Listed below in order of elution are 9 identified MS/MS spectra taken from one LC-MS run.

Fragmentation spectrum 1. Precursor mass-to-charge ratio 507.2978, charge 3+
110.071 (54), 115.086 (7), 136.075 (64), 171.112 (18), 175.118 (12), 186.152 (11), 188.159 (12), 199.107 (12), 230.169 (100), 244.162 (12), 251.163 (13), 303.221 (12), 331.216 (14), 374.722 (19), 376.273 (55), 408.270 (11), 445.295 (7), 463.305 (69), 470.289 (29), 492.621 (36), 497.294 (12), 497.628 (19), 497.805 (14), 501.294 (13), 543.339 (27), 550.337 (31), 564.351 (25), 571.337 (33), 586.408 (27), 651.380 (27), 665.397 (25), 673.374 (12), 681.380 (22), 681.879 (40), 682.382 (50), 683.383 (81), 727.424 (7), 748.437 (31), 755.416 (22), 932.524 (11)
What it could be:
* [TMT6plex]-TRTPSPTSSK[TMT6plex], probability 0.99
Precursor mass error: -3.7 ppm | Protein: Adenylyl cyclase-associated protein 2 (Cap2, P52481) | Protein's organism: Rattus norvegicus | Order not fixed by the main ion series: P4-S5
What each peak is: 230.169 cleaved tag, 244.162 b2++, 303.221 a1, 331.216 b1, 374.722 y5++, 376.273 y1, 445.295 y2-H2O, 463.305 y2, 470.289 b2-NH3, 501.294 precursor-H2O+++, 550.337 y3, 571.337 b3-NH3, 651.380 y4, 748.437 y5, 755.416 b5-NH3, 932.524 y7

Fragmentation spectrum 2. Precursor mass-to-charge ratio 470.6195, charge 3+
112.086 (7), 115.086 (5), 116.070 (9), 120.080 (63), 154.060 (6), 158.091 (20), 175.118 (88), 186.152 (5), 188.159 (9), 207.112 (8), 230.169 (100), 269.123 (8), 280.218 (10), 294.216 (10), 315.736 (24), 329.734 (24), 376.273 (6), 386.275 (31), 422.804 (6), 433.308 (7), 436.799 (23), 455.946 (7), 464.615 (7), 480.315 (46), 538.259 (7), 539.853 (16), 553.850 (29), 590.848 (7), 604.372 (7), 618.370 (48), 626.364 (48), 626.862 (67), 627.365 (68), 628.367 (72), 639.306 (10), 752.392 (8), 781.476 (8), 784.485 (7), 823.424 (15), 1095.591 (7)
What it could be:
* [TMT6plex]-K[TMT6plex]ALTSFER, probability 0.99
Precursor mass error: -5.5 ppm | Order not fixed by the main ion series: none
What each peak is: 112.086 R-NH3 immonium, 120.080 F immonium, 158.091 y1-NH3, 175.118 y1, 230.169 cleaved tag, 294.216 b1++, 329.734 b2++, 386.275 b3++, 436.799 b4++, 464.615 precursor-H2O+++, 480.315 b5++, 538.259 y4, 553.850 b6++, 618.370 b7++, 639.306 y5, 752.392 y6, 823.424 y7

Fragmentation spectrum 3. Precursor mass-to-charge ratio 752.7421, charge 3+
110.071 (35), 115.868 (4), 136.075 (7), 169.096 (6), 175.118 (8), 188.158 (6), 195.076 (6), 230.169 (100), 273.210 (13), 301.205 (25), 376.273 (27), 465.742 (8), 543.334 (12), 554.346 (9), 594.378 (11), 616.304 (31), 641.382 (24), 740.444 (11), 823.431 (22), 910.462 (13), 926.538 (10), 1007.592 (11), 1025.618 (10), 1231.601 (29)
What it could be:
* [TMT6plex]-APVGSVVSVPSHSSASSDK[TMT6plex], probability 0.99
Precursor mass error: -5.2 ppm | Order not fixed by the main ion series: P2-G4, V7-S8, P10-H12, S14-D18
What each peak is: 110.071 H immonium, 230.169 cleaved tag, 273.210 a1, 301.205 b1, 376.273 y1, 554.346 b4, 616.304 y10++, 641.382 b5, 740.444 b6, 823.431 y6, 910.462 y7, 926.538 b8, 1007.592 b9-H2O, 1025.618 b9, 1231.601 y10

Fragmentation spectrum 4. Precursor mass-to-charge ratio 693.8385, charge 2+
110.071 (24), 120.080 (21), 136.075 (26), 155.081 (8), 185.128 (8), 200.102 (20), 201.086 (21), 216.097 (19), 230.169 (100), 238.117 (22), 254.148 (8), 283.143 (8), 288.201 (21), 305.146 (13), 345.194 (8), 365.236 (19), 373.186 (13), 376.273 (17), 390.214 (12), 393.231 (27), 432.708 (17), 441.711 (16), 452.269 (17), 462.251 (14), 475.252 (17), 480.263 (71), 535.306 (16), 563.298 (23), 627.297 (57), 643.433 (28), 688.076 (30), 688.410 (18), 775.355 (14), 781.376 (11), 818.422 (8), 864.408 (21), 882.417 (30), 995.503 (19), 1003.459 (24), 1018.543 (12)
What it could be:
* [TMT6plex]-YSM[Oxidation]PGTLSSQA, probability 0.99
Precursor mass error: -5.4 ppm | Protein: PDZ and LIM domain protein 2 (Pdlim2, Q6AYD6) | Protein's organism: Rattus norvegicus | Order not fixed by the main ion series: P4-G5, S9-A11
What each peak is: 136.075 Y immonium, 200.102 y2-H2O, 201.086 y2-NH3, 230.169 cleaved tag, 305.146 y3, 365.236 a1, 393.231 b1, 452.269 a2, 462.251 b2-H2O, 480.263 b2, 563.298 b3-CH4SO, 627.297 b3, 781.376 b5, 818.422 b6-CH4SO, 864.408 b6-H2O, 882.417 b6, 995.503 b7

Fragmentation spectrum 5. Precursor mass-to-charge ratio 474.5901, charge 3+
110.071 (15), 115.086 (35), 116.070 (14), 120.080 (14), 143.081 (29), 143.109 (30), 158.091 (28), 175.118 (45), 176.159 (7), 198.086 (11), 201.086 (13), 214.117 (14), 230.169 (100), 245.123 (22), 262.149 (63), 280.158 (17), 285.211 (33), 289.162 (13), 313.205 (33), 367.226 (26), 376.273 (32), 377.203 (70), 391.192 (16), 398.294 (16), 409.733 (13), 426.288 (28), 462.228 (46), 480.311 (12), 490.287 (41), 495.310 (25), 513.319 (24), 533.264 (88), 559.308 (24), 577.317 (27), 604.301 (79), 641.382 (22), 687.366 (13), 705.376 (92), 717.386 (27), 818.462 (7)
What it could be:
* [TMT6plex]-M[Oxidation]LSQLAAAESR, probability 0.99
Precursor mass error: -4.4 ppm | Order not fixed by the main ion series: none
What each peak is: 115.086 int AA-CO, 143.081 int AA, 158.091 y1-NH3, 175.118 y1, 201.086 int AE, 214.117 int AAA, 230.169 cleaved tag, 245.123 y2-NH3, 262.149 y2, 377.203 b1, 391.192 y3, 426.288 b2-CH4SO, 462.228 y4, 490.287 b2, 513.319 b3-CH4SO, 533.264 y5, 559.308 b3-H2O, 577.317 b3, 604.301 y6, 641.382 b4-CH4SO, 687.366 b4-H2O, 705.376 b4, 717.386 y7, 818.462 b5

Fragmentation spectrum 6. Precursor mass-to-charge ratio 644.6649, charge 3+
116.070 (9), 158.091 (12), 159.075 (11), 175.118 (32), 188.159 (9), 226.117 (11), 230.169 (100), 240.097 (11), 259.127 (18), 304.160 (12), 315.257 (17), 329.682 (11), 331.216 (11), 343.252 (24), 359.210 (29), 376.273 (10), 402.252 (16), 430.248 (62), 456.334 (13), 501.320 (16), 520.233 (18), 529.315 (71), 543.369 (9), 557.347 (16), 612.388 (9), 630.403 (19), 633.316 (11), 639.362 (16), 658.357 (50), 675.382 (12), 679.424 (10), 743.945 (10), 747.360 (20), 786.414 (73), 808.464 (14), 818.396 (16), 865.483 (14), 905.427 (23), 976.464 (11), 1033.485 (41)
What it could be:
* [TMT6plex]-EAVEQLGASANLSEER, probability 0.99
Precursor mass error: -3.6 ppm | Protein: COMM domain-containing protein 5 (Commd5, Q9ERR2) | Protein's organism: Rattus norvegicus | Order not fixed by the main ion series: S13-E14
What each peak is: 158.091 y1-NH3, 159.075 int AS, 175.118 y1, 230.169 cleaved tag, 304.160 y2, 331.216 a1, 359.210 b1, 402.252 a2, 430.248 b2, 501.320 a3, 520.233 y4, 529.315 b3, 633.316 y5, 658.357 b4, 747.360 y6, 786.414 b5, 818.396 y7, 905.427 y8, 976.464 y9, 1033.485 y10

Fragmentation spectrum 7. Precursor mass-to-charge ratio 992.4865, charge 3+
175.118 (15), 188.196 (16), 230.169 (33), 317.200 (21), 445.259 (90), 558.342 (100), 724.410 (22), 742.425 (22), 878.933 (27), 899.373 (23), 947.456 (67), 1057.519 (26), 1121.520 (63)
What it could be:
* [TMT6plex]-SQLPSLEQDGGTQNAVSSPGM[Oxidation]TQELR, probability 0.90
Precursor mass error: -4.3 ppm | Order not fixed by the main ion series: P4-S5, L6-V16, P19-L25
What each peak is: 175.118 y1, 230.169 cleaved tag, 317.200 b1, 445.259 b2, 558.342 b3, 724.410 b5-H2O, 742.425 b5, 947.456 y8, 1057.519 y10-CH4SO, 1121.520 y10

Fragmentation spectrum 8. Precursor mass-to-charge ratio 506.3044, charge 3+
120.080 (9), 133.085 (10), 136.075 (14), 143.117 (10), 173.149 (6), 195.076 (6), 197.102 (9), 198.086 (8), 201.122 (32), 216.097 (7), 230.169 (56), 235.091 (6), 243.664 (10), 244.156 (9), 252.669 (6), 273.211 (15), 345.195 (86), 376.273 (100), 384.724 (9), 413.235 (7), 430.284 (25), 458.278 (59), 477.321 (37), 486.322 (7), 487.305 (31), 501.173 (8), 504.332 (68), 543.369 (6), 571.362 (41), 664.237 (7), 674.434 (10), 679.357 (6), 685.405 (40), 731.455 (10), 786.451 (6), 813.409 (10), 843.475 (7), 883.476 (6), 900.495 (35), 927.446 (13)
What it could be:
* [TMT6plex]-DLLNTGGLQK[TMT6plex], probability 0.99
Precursor mass error: -7.4 ppm | Order not fixed by the main ion series: none
What each peak is: 198.086 int NT-H2O, 216.097 int NT, 230.169 cleaved tag, 244.156 y2-NH3++, 252.669 y2++, 345.195 b1, 376.273 y1, 430.284 a2, 458.278 b2, 486.322 y2-H2O, 487.305 y2-NH3, 504.332 y2, 543.369 a3, 571.362 b3, 674.434 y4, 685.405 b4, 731.455 y5, 786.451 b5, 843.475 b6, 900.495 b7

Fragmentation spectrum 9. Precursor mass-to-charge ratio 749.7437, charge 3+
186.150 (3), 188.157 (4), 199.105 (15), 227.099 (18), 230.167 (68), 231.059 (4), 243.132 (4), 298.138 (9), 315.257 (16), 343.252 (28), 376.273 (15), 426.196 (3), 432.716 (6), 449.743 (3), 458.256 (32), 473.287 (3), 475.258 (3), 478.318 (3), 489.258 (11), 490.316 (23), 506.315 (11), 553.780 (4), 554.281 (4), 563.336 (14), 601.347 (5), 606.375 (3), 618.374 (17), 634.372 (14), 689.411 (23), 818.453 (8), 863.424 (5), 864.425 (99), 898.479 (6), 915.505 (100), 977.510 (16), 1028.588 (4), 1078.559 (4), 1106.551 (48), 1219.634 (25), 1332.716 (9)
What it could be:
* [TMT6plex]-IYGADDIELLPEAQNK[TMT6plex], probability 0.99
Precursor mass error: -4.8 ppm | Order not fixed by the main ion series: none
What each peak is: 199.105 int PE-CO, 227.099 int PE, 230.167 cleaved tag, 231.059 int DD, 243.132 int IE, 298.138 int PEA, 315.257 a1, 343.252 b1, 376.273 y1, 426.196 int PEAQ, 449.743 y6-NH3++, 458.256 y6++, 473.287 y2-NH3, 478.318 a2, 490.316 y2, 506.315 b2, 563.336 b3, 601.347 y3-NH3, 606.375 a4, 618.374 y3, 634.372 b4, 689.411 y4, 818.453 y5, 864.425 b6, 898.479 y6-NH3, 915.505 y6, 977.510 b7, 1028.588 y7, 1078.559 a8, 1106.551 b8, 1219.634 b9, 1332.716 b10

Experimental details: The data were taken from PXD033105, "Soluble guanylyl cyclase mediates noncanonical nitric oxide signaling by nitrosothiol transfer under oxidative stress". The study's record names Mus musculus and Rattus norvegicus. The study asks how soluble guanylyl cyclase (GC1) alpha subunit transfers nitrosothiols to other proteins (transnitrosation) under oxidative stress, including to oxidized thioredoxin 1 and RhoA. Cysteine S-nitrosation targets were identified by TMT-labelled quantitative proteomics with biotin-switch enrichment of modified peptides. The peptides come from proteins digested with trypsin. Acquisition was done on Q Exactive HF.